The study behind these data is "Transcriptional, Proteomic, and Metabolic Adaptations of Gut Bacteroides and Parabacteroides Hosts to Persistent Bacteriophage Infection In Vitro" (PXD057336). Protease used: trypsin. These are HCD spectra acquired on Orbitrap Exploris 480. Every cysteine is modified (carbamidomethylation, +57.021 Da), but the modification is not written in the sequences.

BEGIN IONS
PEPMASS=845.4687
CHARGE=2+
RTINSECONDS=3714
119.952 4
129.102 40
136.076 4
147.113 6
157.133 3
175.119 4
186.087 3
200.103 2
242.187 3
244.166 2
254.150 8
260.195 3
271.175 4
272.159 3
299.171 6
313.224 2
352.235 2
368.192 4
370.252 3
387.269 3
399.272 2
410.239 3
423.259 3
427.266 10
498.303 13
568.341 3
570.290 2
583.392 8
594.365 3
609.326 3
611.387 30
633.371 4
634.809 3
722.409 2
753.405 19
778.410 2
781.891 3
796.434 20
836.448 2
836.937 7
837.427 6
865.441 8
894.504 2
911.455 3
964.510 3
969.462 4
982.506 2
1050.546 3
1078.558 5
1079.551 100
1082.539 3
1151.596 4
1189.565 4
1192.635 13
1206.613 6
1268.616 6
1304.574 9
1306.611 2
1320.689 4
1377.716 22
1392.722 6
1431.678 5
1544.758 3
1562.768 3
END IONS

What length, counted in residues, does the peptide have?
The peptide is 15 residues long.

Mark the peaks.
[(175.119, "y1 +R"), (633.371, "y5"), (796.434, "y6 +Y"), (911.455, "y7 +D"), (982.506, "y8 +A"), (1079.551, "y9 +P"), (1192.635, "y10 +I"), (1320.689, "y11 +Q"), (1377.716, "y12 +G"), (753.405, "y13++ +K"), (313.224, "b3 +ALK"), (498.303, "b5 +GQ"), (611.387, "b6 +I"), (894.504, "b9 +PAD"), (352.235, "b4-H2O"), (594.365, "b6-NH3"), (157.133, "a2"), (583.392, "a6"), (186.087, "int(GQ)"), (242.187, "int(LK)"), (299.171, "int(GQI)"), (410.239, "int(QIPA)"), (427.266, "int(LKGQ)"), (136.076, "imm. Y")]

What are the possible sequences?
ALKGQIPADYPYVVR, 0.99
Likely interfering peptide: KGPEQTAQEIGEYLK (2+, m/z 845.93): y1 147.113, y2 260.195, y3 423.259, y5 609.326, y6 722.409, b9 969.462, y9 1050.546, b10 1082.539, y10 1151.596, b12 1268.616, b13 1431.678, b14 1544.758, y14 1562.768